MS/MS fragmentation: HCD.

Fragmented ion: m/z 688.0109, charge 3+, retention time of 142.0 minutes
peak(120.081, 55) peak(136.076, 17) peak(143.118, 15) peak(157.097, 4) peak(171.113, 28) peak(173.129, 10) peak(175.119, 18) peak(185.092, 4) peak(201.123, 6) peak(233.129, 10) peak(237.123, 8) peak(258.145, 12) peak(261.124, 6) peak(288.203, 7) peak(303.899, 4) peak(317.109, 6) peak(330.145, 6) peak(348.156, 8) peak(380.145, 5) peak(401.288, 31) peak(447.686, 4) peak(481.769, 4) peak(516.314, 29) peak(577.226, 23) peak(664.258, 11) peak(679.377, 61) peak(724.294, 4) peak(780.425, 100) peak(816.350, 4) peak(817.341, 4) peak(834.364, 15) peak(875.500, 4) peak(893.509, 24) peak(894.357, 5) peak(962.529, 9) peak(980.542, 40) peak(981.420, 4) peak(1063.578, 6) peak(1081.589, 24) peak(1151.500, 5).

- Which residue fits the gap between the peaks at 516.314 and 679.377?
  The gap amounts to 163.063; the matching residue is tyrosine (Y) at residue mass 163.063.

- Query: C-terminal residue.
  It is arginine (R).

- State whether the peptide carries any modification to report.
  Modifications to report: none.

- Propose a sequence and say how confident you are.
  VASPYSNDFTSLTYDLIR
How sure: 99%
Alternative assignments: n/a

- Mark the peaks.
  y1 175.119; y2 288.203; y3 401.288; y4 516.314; y5 679.377; y6 780.425; y7 893.509; y8 980.542; y9 1081.589; b2 171.113; b3 258.145; b8 834.364; y7-H2O 875.500; y8-H2O 962.529; y8-H2O++ 481.769; y9-H2O 1063.578; b8-H2O 816.350; b8-NH3 817.341; b11-H2O 1151.500; a2 143.118; internal SP-CO 157.097; internal SL-CO 173.129; internal SP 185.092; internal SL 201.123; internal PY-CO 233.129; internal PY 261.124; internal SND 317.109; internal SPY-H2O 330.145; internal SPY 348.156; internal TYD 380.145; internal PYSND 577.226; internal PYSNDF 724.294; imm(F) 120.081; imm(Y) 136.076